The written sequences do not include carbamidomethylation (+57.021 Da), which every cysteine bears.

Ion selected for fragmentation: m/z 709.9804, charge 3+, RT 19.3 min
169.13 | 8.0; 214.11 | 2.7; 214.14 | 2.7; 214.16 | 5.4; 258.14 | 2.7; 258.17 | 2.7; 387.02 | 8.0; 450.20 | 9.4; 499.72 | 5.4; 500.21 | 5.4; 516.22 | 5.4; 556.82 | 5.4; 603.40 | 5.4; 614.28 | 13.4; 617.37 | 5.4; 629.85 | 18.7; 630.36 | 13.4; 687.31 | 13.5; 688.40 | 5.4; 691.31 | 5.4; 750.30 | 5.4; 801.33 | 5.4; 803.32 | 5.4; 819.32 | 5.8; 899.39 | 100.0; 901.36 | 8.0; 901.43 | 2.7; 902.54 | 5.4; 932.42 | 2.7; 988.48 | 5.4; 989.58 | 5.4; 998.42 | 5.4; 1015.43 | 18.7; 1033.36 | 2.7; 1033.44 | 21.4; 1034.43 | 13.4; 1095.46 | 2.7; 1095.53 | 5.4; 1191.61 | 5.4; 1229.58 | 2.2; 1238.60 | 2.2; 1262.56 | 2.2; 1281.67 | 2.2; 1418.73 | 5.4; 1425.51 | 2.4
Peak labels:
y(5): 687.31
y(7) +PD: 899.39
y(7)^2: 450.20
b(6): 614.28
b(9)-H2O: 901.36
b(10)-H2O: 1015.43
Proposed sequence: VDPSSQSMSNPVPDYYGER
Chance of being right: 60%
Not ruled out: something unlisted (prob. 40%)
Neutral mass: 2126.919 Da

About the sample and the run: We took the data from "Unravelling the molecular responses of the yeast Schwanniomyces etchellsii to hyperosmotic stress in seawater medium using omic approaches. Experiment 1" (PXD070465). Recorded for this sample: organism: Schwanniomyces etchellsii; strain: CECT 11406; material: yeast cells. Peptides were generated by digestion with trypsin. The instrument used was TripleTOF 6600+.